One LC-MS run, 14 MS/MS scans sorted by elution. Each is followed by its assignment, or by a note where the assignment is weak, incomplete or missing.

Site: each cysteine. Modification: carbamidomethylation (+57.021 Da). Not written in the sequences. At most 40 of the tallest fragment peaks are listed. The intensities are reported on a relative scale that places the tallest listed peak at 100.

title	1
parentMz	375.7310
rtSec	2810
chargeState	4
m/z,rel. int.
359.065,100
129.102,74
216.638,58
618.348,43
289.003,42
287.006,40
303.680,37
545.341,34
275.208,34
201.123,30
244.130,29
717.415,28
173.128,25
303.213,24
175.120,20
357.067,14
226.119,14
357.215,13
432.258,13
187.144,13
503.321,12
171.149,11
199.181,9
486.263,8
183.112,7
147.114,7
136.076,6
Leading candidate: not identified

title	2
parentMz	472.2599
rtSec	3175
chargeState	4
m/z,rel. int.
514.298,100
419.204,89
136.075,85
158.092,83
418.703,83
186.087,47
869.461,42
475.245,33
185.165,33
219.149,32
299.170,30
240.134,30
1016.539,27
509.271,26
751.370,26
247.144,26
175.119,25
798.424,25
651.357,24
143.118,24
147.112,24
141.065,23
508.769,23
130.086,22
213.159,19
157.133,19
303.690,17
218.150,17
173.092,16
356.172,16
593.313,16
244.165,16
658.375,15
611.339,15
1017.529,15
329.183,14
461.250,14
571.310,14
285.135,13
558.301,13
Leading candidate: unknown
A peptide near this m/z would explain some peaks: NAIVFAFHPAAQK (3+, m/z 471.93): y1 147.112, b2 186.087, b3 299.170, y5 514.298, y6 651.357, y7 798.424, y8 869.461

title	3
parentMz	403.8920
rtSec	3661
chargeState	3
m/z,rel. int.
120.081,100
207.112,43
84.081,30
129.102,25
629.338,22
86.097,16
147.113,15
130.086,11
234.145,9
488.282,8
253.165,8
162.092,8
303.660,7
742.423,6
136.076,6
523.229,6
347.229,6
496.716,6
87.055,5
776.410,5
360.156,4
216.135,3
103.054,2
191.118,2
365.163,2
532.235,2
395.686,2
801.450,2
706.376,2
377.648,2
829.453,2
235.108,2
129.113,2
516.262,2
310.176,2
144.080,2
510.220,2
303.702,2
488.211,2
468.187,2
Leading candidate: SFIRPFDLSK
Confidence: high, 90%
Chemical formula: C57H88N14O15 | Calculated monoisotopic mass: 1208.6554 Da | From protein: Gramicidin S synthetase (SMU_1341c, Q8DTJ6) | Residues: 917-926
Peak labels:
147.113	y1 +K
234.145	y2 +S
347.229	y3 +L
706.376	y6 +PFD
488.282	y8^2 +IR
235.108	b2 +SF
129.102	y1-18
130.086	y1-17
216.135	y2-18
207.112	a2
360.156	int(PFD)
84.081	immonium K-17
86.097	immonium L/I
120.081	immonium F
129.113	immonium R

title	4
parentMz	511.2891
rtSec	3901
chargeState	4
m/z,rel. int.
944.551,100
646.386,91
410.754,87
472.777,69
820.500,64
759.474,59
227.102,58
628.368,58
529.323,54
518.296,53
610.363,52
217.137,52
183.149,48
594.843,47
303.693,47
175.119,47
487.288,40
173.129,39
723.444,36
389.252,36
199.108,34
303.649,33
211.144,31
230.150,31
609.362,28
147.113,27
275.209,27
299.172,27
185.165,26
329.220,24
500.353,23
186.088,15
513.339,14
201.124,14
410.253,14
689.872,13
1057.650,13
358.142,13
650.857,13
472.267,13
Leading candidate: no peptide assigned

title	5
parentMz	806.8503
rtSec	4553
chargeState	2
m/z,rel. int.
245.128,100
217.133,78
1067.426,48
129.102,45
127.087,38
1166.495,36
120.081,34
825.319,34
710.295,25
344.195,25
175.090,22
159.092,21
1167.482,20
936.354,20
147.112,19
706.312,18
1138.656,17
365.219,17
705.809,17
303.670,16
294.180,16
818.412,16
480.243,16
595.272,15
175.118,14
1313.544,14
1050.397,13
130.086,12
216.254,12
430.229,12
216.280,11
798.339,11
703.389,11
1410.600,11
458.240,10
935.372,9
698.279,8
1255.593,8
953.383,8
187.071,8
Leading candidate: unassigned

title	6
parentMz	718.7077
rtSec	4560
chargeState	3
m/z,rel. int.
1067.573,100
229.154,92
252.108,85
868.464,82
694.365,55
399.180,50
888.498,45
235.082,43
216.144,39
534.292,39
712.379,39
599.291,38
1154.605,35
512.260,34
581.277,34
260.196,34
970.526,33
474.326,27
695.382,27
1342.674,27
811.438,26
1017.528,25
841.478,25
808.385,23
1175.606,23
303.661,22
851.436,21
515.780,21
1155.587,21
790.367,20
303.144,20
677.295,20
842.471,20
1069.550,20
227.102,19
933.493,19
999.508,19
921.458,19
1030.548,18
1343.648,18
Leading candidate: no confident match

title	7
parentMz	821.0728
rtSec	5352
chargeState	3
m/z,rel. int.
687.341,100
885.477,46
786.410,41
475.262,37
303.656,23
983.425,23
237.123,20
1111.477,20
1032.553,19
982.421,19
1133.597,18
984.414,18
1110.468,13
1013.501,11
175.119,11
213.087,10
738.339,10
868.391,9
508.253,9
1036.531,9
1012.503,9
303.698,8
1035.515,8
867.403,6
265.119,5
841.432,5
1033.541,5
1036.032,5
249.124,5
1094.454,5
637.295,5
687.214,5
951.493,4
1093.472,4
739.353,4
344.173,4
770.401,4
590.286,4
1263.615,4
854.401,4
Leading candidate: unassigned

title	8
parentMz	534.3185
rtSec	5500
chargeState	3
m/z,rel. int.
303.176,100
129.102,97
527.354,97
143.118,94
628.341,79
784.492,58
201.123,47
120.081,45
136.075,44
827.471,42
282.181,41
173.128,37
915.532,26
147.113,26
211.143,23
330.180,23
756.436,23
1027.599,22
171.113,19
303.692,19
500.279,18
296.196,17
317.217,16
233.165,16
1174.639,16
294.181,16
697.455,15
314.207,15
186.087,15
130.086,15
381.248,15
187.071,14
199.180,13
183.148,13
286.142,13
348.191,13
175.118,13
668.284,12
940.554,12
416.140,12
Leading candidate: no reliable match
A peptide near this m/z would explain some peaks: GIDADNVMSGIPLAVK (3+, m/z 533.95): y1 147.113, b2 171.113, b3 286.142, y3 317.217, y5 527.354, y8 784.492, y9 915.532

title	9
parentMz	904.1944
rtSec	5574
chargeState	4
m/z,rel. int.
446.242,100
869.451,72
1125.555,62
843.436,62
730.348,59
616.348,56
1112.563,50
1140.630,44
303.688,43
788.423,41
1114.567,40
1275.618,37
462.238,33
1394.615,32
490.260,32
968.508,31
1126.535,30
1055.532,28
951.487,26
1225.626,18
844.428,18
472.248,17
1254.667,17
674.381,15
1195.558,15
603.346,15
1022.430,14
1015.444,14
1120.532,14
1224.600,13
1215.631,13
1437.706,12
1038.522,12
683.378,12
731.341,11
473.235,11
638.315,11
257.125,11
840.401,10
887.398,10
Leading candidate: no confident match

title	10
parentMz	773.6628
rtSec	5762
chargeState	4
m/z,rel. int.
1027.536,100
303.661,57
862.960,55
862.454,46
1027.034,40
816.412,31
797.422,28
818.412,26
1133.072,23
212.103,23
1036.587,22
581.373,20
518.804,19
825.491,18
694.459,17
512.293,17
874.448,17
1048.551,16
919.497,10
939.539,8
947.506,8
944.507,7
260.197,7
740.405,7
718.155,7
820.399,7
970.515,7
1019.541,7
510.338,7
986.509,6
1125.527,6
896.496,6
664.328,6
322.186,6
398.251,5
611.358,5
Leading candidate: unassigned

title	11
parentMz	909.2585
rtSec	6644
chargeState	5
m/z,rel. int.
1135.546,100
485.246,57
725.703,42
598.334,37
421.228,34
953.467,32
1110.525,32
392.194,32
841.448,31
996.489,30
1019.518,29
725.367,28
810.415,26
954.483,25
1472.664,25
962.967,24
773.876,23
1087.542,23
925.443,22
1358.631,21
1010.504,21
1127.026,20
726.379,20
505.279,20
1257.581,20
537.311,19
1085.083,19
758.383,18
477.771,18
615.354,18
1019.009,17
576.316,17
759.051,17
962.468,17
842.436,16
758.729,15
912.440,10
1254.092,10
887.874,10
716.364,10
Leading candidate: no peptide assigned

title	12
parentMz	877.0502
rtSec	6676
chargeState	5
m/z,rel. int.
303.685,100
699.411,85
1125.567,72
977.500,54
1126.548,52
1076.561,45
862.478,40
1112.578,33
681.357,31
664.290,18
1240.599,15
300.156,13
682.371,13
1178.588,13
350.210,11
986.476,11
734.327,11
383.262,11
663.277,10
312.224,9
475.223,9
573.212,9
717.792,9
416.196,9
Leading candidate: LADEQEAEIEALLDAKEDDLPRPSAQGLGMVVDYPEGLRK
Confidence: low, 60%
Peak labels:
699.411	y6
350.210	y6^2
862.478	y7 +Y
977.500	y8 +D
1076.561	y9 +V
300.156	b3 +LAD

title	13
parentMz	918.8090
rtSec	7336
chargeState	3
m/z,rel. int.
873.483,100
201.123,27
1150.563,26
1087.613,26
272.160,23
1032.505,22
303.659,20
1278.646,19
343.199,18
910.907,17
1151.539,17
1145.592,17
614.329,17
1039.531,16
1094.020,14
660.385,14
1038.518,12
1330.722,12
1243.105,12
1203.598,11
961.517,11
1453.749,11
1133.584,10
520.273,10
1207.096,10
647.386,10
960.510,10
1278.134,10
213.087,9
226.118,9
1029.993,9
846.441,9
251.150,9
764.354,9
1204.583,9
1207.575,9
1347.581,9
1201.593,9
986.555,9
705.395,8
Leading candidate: unidentified

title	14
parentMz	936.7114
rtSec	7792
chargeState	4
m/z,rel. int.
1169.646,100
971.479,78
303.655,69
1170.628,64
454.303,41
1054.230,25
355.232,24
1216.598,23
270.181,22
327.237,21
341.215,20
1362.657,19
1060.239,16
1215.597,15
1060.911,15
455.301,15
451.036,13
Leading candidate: SDADIREALPFFYSDLNTDGSFIPLGENKWGLR
Confidence: low, 60%
Peak labels:
1169.646	y10
971.479	b9
1215.597	b11 +PF
1362.657	b12 +F

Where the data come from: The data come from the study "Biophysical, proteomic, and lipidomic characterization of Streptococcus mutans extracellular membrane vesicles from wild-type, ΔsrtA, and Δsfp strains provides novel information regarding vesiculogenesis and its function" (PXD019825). Source organism: Streptococcus mutans serotype C. Conditions of this sample: material: cytoplasmic membrane; medium: Terleckyj defined medium; genotype: wild type. Digestion: trypsin. Instrument = Q Exactive HF.